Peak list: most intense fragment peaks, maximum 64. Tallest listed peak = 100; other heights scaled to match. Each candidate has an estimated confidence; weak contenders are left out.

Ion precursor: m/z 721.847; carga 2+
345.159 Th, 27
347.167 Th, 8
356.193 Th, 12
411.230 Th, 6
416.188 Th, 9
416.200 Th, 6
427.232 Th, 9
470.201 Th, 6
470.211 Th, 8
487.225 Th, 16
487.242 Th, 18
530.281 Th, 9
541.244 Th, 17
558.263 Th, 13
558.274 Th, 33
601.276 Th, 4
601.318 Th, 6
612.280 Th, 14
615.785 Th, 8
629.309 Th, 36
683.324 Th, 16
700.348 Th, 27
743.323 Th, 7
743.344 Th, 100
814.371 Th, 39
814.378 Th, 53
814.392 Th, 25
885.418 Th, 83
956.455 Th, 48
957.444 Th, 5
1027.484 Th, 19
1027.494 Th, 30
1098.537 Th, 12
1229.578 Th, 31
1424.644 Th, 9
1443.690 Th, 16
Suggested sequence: NVMAAAAAPNNAGDR
ID confidence: 0.99
Calculated monoisotopic mass: 1441.6732 Da
Share of listed intensity explained: 73%
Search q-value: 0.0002
Residues the ladder does not order: N1-V2, P9-A12, G13-R15
Marked peaks: 347.167 = y3+ | 743.344 = y7+ | 814.378 = y8+ | 885.418 = y9+ | 956.455 = y10+ | 1027.494 = y11+ | 1098.537 = y12+ | 1229.578 = y13+ | 345.159 = b3+ | 416.200 = b4+ | 487.225 = b5+ | 558.274 = b6+ | 629.309 = b7+ | 700.348 = b8+ | 470.211 = b5-NH3+ | 541.244 = b6-NH3+ | 612.280 = b7-NH3+ | 683.324 = b8-NH3+ | 601.318 = a7+

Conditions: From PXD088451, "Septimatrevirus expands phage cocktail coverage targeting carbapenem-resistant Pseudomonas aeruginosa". Proteolytic enzyme: trypsin. Spectra were acquired on timsTOF HT.